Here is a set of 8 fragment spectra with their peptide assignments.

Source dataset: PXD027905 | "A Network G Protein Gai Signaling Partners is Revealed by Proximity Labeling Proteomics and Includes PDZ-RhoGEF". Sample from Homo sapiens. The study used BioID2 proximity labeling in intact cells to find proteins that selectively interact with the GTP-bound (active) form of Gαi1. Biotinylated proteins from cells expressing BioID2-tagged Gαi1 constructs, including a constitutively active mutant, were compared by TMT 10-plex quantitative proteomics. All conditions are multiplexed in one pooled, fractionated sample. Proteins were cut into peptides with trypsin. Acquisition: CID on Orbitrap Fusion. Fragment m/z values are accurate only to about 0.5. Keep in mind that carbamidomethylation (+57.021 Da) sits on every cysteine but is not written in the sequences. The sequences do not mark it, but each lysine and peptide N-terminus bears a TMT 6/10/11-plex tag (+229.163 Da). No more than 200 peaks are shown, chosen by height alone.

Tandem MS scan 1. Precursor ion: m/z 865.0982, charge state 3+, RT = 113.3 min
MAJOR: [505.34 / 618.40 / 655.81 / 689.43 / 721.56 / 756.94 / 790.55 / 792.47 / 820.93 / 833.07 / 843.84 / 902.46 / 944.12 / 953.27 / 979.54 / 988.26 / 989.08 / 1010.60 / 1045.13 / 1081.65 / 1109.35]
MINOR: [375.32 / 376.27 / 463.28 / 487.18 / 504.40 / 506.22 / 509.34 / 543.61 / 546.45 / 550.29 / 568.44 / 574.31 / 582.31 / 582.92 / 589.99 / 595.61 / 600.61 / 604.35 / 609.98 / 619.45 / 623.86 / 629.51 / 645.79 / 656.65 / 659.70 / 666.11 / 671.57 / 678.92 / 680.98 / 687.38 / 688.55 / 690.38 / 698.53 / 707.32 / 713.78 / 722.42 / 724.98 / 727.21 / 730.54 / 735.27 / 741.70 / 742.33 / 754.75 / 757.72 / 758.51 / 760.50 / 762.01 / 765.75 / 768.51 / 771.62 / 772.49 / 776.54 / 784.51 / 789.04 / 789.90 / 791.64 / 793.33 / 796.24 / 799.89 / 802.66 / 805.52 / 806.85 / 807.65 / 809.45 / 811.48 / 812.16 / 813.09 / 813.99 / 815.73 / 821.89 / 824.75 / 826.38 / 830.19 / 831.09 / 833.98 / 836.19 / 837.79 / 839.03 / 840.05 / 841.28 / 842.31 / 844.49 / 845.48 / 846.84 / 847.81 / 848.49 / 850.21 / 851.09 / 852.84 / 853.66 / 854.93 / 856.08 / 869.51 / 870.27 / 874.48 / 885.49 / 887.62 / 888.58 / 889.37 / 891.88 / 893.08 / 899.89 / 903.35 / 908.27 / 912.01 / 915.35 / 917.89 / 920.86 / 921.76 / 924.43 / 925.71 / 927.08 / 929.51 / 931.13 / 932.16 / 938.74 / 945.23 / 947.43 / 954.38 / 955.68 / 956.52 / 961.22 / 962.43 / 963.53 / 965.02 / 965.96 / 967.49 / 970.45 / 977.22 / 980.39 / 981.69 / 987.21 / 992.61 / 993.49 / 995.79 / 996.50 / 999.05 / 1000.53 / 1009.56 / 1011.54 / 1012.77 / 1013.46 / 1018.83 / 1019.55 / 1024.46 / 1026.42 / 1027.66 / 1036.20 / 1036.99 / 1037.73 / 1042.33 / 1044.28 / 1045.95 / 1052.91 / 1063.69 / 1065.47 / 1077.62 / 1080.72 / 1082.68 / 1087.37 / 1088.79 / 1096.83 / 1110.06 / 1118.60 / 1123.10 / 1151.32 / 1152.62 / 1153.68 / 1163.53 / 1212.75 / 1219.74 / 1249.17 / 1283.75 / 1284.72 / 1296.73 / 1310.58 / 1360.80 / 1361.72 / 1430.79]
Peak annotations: 376.27 (y1 +K), 505.34 (y2 +E), 618.40 (y3 +I), 689.43 (y4 +A), 790.55 (y5 +T), 1010.60 (y7 +GY), 1081.65 (y8 +A), 1152.62 (y9 +A), 1283.75 (y10 +M), 1430.79 (y11 +F), 1026.42 (b6), 1163.53 (b7 +H), 582.31 (b7++), 1310.58 (b8 +F), 655.81 (b8++), 721.56 (b9++ +M), 756.94 (b10++ +A), 792.47 (b11++ +A), 820.93 (b12++ +G), 902.46 (b13++ +Y), 953.27 (b14++ +T), 944.12 (b14-H2O++), 979.54 (b15-H2O++), 1036.20 (b16-H2O++ or y16-H2O++), 1045.13 (y16++ or b16++), 1109.35 (y17++ or b17++), 506.22 (y2 isotope), 619.45 (y3 isotope), 690.38 (y4 isotope), 791.64 (y5 isotope), 1011.54 (y7 isotope), 1082.68 (y8 isotope), 1153.68 (y9 isotope), 1284.72 (y10 isotope)
Putative peptide: M[Oxidation]QQYTEHFMAAGYTAIEK (firm)
Elemental formula: C110[13C]8H179N25[15N]2O34S2 | Calculated mass: 2592.2758 Da | Precursor mass error: -1.2 ppm | Protein's organism: Homo sapiens

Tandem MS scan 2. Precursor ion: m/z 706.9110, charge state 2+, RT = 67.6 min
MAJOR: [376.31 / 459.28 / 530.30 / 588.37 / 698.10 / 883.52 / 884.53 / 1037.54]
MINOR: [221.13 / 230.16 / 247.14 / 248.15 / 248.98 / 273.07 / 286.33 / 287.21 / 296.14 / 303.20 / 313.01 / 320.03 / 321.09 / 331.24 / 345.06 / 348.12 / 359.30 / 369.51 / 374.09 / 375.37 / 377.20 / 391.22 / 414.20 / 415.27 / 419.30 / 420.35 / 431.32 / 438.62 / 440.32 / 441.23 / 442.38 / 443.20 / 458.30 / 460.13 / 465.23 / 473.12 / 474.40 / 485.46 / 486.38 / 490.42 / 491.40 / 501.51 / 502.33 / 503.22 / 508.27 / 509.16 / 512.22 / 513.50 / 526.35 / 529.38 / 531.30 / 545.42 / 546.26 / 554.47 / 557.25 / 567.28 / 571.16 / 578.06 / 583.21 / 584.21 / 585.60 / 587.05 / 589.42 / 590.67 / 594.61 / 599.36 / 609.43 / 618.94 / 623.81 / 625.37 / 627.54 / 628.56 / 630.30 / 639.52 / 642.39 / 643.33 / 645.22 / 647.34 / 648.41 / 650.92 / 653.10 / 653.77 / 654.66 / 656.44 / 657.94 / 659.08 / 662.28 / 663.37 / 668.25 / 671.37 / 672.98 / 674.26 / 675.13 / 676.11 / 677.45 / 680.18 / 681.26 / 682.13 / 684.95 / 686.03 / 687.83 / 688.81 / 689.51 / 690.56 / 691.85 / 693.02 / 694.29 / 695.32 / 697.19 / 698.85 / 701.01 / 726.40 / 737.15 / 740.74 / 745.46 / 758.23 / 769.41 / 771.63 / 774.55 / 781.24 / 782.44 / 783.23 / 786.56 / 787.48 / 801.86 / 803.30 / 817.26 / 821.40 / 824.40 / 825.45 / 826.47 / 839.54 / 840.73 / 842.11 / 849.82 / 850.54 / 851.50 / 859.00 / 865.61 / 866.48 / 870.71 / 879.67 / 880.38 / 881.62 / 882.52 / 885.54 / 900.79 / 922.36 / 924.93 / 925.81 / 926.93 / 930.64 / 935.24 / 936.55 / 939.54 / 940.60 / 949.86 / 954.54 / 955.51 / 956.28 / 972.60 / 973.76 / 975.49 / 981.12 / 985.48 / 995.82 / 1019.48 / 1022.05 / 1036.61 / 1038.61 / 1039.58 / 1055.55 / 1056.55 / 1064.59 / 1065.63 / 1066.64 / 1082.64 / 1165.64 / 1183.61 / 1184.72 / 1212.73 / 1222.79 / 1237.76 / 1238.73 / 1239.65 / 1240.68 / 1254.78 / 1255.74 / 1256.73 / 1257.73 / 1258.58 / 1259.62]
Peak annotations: 376.31 (y1 +K), 588.37 (y3 +PD), 689.51 (y4 +T), 786.56 (y5 +P), 883.52 (y6 +P), 954.54 (y7 +A), 1082.64 (y8 +Q), 331.24 (b1 +T), 459.28 (b2 +Q), 530.30 (b3 +A), 825.45 (b6 +PPT), 1037.54 (b8 +PD), 671.37 (y4-H2O), 936.55 (y7-H2O), 1065.63 (y8-NH3), 441.23 (b2-H2O), 431.32 (a2), 502.33 (a3), 442.38 (y6++ or b2-NH3), 698.10 (p-H2O++), 377.20 (y1 isotope), 460.13 (b2 isotope), 531.30 (b3 isotope), 589.42 (y3 isotope), 690.56 (y4 isotope), 787.48 (y5 isotope), 826.47 (b6 isotope), 884.53 (y6 isotope), 955.51 (y7 isotope), 1038.61 (b8 isotope), 1066.64 (y8-NH3 isotope)
Putative peptide: TQAPPTPDK (firm)
Elemental formula: C57[13C]8H107N13[15N]2O19 | Calculated mass: 1411.8077 Da | Precursor mass error: -0.2 ppm | Protein's organism: Homo sapiens

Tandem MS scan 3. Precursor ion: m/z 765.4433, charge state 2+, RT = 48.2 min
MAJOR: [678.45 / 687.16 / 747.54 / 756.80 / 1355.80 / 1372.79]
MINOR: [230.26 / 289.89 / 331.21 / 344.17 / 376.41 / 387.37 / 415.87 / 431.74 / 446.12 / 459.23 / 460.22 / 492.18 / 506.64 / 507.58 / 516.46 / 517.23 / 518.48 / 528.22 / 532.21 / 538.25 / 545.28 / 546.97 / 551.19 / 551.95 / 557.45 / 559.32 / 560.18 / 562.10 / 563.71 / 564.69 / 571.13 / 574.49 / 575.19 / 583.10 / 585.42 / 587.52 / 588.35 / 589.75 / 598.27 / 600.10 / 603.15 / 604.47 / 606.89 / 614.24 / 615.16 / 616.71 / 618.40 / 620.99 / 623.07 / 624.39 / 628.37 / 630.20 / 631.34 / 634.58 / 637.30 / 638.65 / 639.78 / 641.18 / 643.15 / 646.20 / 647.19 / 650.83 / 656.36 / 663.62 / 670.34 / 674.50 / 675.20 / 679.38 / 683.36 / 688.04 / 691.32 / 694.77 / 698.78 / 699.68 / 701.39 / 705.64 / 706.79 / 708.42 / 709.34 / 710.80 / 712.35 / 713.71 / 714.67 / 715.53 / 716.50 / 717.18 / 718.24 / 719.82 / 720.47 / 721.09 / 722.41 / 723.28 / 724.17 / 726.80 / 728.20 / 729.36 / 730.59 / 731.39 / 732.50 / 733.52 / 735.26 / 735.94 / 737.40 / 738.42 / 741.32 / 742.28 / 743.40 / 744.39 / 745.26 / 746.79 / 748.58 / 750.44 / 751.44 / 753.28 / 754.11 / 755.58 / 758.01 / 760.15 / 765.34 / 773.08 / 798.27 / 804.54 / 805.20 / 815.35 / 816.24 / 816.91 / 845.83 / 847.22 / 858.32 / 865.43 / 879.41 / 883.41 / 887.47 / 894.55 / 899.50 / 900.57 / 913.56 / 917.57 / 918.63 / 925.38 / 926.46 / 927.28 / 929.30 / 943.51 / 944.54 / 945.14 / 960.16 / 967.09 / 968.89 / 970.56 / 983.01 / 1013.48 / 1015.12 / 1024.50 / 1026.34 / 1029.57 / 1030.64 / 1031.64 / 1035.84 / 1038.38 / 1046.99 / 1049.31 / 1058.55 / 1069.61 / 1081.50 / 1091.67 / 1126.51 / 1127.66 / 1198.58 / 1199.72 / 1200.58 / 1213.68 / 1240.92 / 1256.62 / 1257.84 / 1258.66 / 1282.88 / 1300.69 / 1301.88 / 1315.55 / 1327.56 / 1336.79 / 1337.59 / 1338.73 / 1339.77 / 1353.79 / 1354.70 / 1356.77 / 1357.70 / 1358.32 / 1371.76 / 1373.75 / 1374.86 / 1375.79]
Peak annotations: 517.23 (y4), 631.34 (y5 +N), 815.35 (y7 +PS), 943.51 (y8 +Q), 587.52 (b1 +K), 715.53 (b2 +Q), 1127.66 (b6), 564.69 (b6++), 1240.92 (b7 +L), 1355.80 (b8 +D), 678.45 (b8++), 701.39 (y6-NH3), 926.46 (y8-NH3), 1338.73 (b8-NH3), 756.80 (p-H2O++), 588.35 (b1 isotope), 716.50 (b2 isotope), 816.24 (y7 isotope), 927.28 (y8-NH3 isotope), 944.54 (y8 isotope), 1339.77 (b8-NH3 isotope), 1356.77 (b8 isotope)
Putative peptide: KQPSNNLDR (firm)
Elemental formula: C59[13C]8H114N18[15N]2O20 | Calculated mass: 1528.8727 Da | Precursor mass error: -0.4 ppm | Protein's organism: Homo sapiens

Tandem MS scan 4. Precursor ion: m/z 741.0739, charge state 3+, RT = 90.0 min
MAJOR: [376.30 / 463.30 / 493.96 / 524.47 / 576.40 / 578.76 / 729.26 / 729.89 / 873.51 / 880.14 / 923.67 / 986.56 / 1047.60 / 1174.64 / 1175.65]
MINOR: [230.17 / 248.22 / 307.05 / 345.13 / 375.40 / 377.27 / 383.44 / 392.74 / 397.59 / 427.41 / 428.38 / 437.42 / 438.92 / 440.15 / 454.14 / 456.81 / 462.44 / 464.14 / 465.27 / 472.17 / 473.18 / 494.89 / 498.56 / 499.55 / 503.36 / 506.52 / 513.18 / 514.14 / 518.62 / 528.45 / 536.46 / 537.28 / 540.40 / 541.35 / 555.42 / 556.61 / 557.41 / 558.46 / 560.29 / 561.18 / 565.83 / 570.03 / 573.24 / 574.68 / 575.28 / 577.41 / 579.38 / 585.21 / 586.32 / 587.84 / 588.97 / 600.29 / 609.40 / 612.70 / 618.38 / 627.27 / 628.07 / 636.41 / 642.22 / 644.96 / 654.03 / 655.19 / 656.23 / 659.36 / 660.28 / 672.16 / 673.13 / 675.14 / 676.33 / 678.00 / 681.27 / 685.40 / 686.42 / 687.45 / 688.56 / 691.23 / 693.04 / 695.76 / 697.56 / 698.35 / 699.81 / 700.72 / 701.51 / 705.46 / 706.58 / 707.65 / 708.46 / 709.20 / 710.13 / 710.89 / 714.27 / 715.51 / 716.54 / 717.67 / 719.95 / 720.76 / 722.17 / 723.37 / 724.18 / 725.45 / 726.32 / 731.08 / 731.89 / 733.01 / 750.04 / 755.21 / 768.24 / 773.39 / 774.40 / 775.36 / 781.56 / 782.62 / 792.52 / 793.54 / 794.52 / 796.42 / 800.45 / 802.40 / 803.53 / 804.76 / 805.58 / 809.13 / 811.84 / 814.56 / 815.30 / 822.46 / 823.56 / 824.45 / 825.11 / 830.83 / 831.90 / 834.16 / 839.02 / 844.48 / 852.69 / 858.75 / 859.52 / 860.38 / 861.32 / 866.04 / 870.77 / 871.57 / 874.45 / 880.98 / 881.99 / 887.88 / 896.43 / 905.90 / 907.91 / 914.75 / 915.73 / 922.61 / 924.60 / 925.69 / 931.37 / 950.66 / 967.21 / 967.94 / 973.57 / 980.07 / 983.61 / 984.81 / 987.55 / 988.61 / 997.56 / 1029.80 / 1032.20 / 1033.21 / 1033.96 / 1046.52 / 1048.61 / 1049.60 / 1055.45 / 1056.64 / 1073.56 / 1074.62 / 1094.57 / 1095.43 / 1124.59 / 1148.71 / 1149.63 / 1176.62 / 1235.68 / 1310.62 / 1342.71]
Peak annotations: 376.30 (y1 +K), 463.30 (y2 +S), 576.40 (y3 +I), 705.46 (y4 +E), 792.52 (y5 +S), 1047.60 (y8 +PAS), 524.47 (y8++), 1148.71 (y9 +T), 1235.68 (y10 +S), 618.38 (y10++), 472.17 (b2 +QN), 600.29 (b3 +Q), 802.40 (b5 +TT), 873.51 (b6 +A), 437.42 (b6++), 986.56 (b7 +I), 493.96 (b7++), 1073.56 (b8 +S), 1174.64 (b9 +T), 1342.71 (b11 +PA), 672.16 (b11++), 715.51 (b12++ +S), 823.56 (b14++ +SE), 880.14 (b15++ +I), 923.67 (b16++ +S), 528.45 (b8-H2O++), 578.76 (b9-H2O++), 814.56 (b14-H2O++), 701.51 (b4 or y12-H2O++), 377.27 (y1 isotope), 464.14 (y2 isotope), 473.18 (b2 isotope), 577.41 (y3 isotope), 706.58 (y4 isotope), 793.54 (y5 isotope), 803.53 (b5 isotope), 874.45 (b6 isotope), 987.55 (b7 isotope), 1048.61 (y8 isotope), 1074.62 (b8 isotope), 1175.65 (b9 isotope)
Putative peptide: QNQTTAISTPASSEISK (firm)
Elemental formula: C88[13C]8H163N23[15N]2O34 | Calculated mass: 2220.2003 Da | Precursor mass error: -0.2 ppm | Protein's organism: Homo sapiens

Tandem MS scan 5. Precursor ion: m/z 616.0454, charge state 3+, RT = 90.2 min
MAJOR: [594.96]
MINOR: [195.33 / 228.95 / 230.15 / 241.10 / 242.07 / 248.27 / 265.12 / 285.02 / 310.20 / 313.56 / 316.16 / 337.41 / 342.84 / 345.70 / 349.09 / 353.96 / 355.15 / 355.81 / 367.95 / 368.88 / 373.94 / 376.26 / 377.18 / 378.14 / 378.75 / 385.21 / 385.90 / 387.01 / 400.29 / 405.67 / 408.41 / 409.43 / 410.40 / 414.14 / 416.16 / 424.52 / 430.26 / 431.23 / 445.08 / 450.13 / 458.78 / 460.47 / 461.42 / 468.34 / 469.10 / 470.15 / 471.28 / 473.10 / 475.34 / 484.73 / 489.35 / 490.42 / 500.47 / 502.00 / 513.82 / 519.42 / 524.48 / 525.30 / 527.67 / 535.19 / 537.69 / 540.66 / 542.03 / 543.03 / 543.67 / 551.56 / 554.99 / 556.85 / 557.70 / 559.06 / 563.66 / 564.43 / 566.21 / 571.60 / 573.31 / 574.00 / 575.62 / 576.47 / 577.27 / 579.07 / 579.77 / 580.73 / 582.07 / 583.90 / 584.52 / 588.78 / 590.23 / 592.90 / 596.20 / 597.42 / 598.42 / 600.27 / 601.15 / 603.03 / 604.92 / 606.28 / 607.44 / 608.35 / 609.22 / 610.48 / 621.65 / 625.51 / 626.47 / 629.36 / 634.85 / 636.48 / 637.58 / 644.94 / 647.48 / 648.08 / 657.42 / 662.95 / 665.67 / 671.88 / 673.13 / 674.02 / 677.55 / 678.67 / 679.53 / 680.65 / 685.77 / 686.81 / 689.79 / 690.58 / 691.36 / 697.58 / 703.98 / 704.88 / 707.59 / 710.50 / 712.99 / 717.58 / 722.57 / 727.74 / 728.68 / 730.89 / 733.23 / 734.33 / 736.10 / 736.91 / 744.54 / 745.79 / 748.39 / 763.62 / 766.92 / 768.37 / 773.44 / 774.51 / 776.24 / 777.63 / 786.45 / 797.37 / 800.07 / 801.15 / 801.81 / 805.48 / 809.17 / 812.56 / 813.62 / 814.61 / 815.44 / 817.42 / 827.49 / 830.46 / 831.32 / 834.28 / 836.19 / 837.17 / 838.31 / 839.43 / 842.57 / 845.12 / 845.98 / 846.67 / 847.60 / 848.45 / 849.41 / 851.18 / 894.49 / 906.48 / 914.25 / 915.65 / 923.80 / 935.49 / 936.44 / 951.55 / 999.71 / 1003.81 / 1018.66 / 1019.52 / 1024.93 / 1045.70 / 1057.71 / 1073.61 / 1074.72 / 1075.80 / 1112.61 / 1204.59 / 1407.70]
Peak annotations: 376.26 (y1 +K), 424.52 (b3++ +FKI), 537.69 (b5++ +PE), 679.53 (b7++ +M[Oxidation]H), 377.18 (y1 isotope)
Putative peptide: FKIPEM[Oxidation]HLK (good)
Elemental formula: C78[13C]12H147N16[15N]3O19S | Calculated mass: 1845.1155 Da | Precursor mass error: -0.6 ppm | Protein's organism: Homo sapiens

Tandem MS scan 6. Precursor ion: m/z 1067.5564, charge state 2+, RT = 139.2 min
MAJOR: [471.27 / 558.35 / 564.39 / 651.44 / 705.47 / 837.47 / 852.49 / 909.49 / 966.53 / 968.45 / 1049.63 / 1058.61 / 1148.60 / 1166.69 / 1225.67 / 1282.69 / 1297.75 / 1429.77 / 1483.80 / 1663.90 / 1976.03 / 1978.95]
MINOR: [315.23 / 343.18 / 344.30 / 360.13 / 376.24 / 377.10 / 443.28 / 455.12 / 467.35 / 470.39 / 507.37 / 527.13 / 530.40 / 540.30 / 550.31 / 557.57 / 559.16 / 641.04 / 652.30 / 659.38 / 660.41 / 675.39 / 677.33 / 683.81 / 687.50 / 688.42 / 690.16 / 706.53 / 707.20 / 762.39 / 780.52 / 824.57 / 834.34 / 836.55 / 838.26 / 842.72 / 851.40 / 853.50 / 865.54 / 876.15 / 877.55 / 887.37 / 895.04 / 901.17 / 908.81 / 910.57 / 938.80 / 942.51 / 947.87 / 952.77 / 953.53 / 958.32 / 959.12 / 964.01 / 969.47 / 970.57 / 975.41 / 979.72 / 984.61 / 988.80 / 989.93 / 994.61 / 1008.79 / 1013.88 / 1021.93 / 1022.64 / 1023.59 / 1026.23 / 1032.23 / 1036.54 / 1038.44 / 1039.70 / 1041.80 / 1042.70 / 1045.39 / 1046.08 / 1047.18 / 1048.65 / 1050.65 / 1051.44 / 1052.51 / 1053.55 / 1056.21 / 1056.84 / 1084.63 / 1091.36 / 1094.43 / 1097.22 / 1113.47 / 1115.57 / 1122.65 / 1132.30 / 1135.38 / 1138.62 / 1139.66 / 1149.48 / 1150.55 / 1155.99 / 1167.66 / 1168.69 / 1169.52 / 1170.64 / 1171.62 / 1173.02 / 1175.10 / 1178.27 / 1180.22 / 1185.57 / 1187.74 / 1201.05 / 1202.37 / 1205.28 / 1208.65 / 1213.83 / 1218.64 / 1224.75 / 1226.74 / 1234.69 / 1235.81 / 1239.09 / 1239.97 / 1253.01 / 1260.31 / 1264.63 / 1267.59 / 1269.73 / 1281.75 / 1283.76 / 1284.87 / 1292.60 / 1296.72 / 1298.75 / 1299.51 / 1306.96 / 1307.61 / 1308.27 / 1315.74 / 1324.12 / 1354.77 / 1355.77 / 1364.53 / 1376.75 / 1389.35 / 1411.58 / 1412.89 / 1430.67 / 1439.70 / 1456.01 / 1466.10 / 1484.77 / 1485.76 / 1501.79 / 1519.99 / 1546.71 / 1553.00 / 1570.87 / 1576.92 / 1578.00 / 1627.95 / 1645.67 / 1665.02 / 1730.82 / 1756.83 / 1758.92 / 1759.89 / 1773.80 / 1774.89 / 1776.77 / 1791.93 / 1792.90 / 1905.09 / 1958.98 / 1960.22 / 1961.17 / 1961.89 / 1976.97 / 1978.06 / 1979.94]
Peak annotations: 376.24 (y1 +K), 507.37 (y2 +M), 564.39 (y3 +G), 651.44 (y4 +S), 780.52 (y5 +E), 837.47 (y6 +G), 968.45 (y7 +M), 1168.69 (y9 +TV), 1225.67 (y10 +G), 1282.69 (y11 +G), 1429.77 (y12 +F), 1576.92 (y13 +F), 1663.90 (y14 +S), 1791.93 (y15 +Q), 343.18 (b1 +L), 471.27 (b2 +Q), 558.35 (b3 +S), 705.47 (b4 +F), 852.49 (b5 +F), 909.49 (b6 +G), 966.53 (b7 +G), 1166.69 (b9 +TV), 1297.75 (b10 +M), 1354.77 (b11 +G), 1483.80 (b12 +E), 1570.87 (b13 +S), 1627.95 (b14 +G), 1758.92 (b15 +M), 1150.55 (y9-H2O), 1208.65 (y10-NH3), 1264.63 (y11-H2O), 1774.89 (y15-NH3), 540.30 (b3-H2O), 687.50 (b4-H2O), 1049.63 (b8-H2O), 1148.60 (b9-H2O), 315.23 (a1), 443.28 (a2), 530.40 (a3), 824.57 (a5), 1058.61 (p-H2O++), 377.10 (y1 isotope), 559.16 (b3 isotope), 652.30 (y4 isotope), 706.53 (b4 isotope), 853.50 (b5 isotope), 910.57 (b6 isotope), 969.47 (y7 isotope), 1149.48 (b9-H2O isotope), 1167.66 (b9 isotope), 1169.52 (y9 isotope), 1226.74 (y10 isotope), 1283.76 (y11 isotope), 1298.75 (b10 isotope), 1355.77 (b11 isotope), 1430.67 (y12 isotope), 1484.77 (b12 isotope), 1578.00 (y13 isotope), 1665.02 (y14 isotope), 1759.89 (b15 isotope), 1792.90 (y15 isotope)
Putative peptide: LQSFFGGTVMGESGMK (firm)
Elemental formula: C89[13C]8H154N20[15N]2O27S2 | Calculated mass: 2133.1004 Da | Precursor mass error: -1.0 ppm | Protein's organism: Homo sapiens

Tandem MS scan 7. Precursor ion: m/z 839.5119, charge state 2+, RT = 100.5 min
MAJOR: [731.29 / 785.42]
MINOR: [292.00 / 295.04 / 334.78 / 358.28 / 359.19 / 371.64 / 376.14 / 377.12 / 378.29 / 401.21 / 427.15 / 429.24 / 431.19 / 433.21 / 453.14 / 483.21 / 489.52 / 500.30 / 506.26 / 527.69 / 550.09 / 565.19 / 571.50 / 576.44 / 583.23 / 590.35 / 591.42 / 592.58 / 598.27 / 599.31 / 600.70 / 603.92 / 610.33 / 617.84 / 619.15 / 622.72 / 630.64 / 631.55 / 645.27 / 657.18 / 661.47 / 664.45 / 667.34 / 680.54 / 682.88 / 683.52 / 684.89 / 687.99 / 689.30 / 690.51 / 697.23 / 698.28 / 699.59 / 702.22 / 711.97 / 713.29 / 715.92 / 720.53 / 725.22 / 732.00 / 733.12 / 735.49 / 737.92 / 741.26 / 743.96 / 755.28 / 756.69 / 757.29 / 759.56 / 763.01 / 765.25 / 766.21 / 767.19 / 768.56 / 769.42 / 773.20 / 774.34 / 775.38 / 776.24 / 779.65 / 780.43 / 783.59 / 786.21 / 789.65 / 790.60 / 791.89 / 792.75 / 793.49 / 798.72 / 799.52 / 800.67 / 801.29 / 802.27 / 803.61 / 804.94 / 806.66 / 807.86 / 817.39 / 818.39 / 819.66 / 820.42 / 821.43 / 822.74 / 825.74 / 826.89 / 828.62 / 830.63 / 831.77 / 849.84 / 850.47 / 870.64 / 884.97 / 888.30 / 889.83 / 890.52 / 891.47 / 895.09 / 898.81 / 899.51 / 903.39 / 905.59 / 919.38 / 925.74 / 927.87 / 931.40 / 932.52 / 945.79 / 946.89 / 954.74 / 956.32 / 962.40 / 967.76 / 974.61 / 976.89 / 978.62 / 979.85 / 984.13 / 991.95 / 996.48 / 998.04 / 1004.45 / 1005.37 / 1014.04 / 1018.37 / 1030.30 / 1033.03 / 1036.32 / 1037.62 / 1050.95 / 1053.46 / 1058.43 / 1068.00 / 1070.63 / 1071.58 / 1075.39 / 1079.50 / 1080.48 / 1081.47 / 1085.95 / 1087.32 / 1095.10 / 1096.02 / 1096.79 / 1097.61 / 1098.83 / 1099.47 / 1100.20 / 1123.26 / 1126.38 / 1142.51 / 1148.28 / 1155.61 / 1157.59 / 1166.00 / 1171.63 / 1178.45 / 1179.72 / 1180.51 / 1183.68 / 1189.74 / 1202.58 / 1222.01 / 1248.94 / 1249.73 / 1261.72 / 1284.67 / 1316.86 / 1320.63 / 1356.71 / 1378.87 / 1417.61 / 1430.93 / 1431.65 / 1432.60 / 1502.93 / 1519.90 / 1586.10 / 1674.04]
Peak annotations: 590.35 (y3 +TIK), 790.60 (y5 +SL), 978.62 (y7 +ST), 1249.73 (y10 +AVT), 429.24 (b2 +QA), 500.30 (b3 +A), 599.31 (b4 +V), 769.42 (b6-H2O), 1070.63 (b9-H2O), 1171.63 (b10-H2O), 830.63 (p-H2O++), 591.42 (y3 isotope)
Putative peptide: QAAVTSTSLTIK (good)
Elemental formula: C68[13C]8H134N16[15N]2O23 | Calculated mass: 1677.0078 Da | Precursor mass error: +0.8 ppm | Protein's organism: Homo sapiens

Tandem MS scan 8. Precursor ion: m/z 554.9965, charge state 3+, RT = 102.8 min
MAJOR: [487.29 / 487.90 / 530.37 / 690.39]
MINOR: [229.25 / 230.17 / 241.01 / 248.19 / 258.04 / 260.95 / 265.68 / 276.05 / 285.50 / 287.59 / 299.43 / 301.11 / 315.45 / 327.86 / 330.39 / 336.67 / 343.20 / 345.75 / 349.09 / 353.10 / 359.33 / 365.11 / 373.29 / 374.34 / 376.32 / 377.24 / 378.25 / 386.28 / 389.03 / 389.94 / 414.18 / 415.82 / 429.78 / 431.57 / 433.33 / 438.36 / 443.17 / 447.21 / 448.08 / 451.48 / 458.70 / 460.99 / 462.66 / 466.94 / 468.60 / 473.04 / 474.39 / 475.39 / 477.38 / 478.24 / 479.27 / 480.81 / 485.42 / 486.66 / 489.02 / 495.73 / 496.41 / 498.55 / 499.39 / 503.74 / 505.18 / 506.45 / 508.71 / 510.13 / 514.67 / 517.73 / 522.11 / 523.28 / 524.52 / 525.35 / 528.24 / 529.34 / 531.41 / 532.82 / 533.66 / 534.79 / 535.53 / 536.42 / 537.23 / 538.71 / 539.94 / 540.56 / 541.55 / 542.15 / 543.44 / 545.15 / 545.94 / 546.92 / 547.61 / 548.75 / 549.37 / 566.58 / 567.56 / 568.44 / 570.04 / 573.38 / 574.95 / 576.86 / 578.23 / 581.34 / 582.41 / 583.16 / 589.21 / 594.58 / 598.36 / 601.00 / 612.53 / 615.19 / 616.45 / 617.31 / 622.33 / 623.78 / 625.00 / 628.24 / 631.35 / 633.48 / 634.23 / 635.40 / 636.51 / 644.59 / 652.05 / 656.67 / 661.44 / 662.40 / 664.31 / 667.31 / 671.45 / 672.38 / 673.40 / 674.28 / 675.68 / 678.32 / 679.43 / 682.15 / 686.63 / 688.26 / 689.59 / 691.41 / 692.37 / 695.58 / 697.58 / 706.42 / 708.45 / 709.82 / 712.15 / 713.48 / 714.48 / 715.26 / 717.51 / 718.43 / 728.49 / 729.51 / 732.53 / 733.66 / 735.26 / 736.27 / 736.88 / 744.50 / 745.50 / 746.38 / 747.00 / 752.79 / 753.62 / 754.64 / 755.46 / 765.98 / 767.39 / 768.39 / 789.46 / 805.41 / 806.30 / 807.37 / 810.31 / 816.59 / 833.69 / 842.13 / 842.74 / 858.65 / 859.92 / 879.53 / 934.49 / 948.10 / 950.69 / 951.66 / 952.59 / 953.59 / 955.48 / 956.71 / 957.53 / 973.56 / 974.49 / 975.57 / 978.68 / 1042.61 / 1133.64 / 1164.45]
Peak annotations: 376.32 (y1 +K), 433.33 (y2 +G), 530.37 (y3 +P), 265.68 (y3++), 690.39 (y4 +C), 345.75 (y4++), 805.41 (y5 +D), 745.50 (b4), 373.29 (b4++), 429.78 (b5++ +I), 973.56 (b6 +D), 487.29 (b6++), 1133.64 (b7 +C), 567.56 (b7++), 644.59 (b9++ +PG), 359.33 (y1-NH3), 673.40 (y4-NH3), 728.49 (b4-NH3), 377.24 (y1 isotope), 531.41 (y3 isotope), 674.28 (y4-NH3 isotope), 691.41 (y4 isotope), 746.38 (b4 isotope), 806.30 (y5 isotope), 974.49 (b6 isotope)
Putative peptide: RLVFIDCPGK (firm)
Elemental formula: C70[13C]8H129N17[15N]2O18S | Calculated mass: 1661.9693 Da | Precursor mass error: -1.0 ppm | Protein's organism: Homo sapiens